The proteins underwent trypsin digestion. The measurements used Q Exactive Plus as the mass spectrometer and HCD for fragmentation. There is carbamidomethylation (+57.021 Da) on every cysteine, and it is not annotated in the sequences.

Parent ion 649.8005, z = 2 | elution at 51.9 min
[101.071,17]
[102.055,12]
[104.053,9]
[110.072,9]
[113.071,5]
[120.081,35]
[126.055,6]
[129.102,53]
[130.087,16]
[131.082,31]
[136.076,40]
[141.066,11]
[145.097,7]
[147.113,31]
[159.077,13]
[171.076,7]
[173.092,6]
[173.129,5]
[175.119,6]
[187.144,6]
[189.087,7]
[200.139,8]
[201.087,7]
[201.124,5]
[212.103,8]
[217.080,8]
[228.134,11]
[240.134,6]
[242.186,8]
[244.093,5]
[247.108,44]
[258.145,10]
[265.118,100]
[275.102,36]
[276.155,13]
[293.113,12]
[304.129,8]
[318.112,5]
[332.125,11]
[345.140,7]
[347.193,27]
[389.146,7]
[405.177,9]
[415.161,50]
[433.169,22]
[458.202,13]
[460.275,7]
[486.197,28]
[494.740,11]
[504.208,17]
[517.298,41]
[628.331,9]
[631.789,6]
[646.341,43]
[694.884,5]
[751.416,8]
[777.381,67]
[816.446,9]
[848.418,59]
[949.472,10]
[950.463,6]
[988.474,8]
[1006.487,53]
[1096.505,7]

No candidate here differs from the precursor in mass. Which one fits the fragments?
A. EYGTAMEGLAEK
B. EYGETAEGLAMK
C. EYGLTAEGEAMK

A, peptide EYGTAMEGLAEK. Matched ions (b and y): 11 for A, 4 for B and 4 for C.

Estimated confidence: 99%
Labelled peaks:
* 265.118 = a(2)
* 777.381 = y(7)
* 848.418 = y(8)
* 129.102 = y(1)-H2O
* 1006.487 = y(10)
* 646.341 = y(6)
* 517.298 = y(5)
* 136.076 = immonium Y
* 275.102 = b(2)-H2O
* 131.082 = int GT-CO
* 147.113 = y(1)
* 347.193 = y(3)
* 433.169 = b(4)-H2O
* 504.208 = b(5)-H2O
* 130.087 = y(1)-NH3
* 276.155 = y(2)
* 159.077 = int GT
* 293.113 = b(2)
* 102.055 = a(1)
* 141.066 = int GT-H2O
* 332.125 = b(3)-H2O
* 494.740 = y(10)-H2O^2
* 949.472 = y(9)
* 258.145 = y(2)-H2O
* 104.053 = immonium M
* 628.331 = y(6)-H2O
* 988.474 = y(10)-H2O
* 201.087 = int AE
* 389.146 = int AMEG
* 460.275 = y(4)
* 145.097 = int TA-CO
* 173.092 = int TA
* 318.112 = int MEG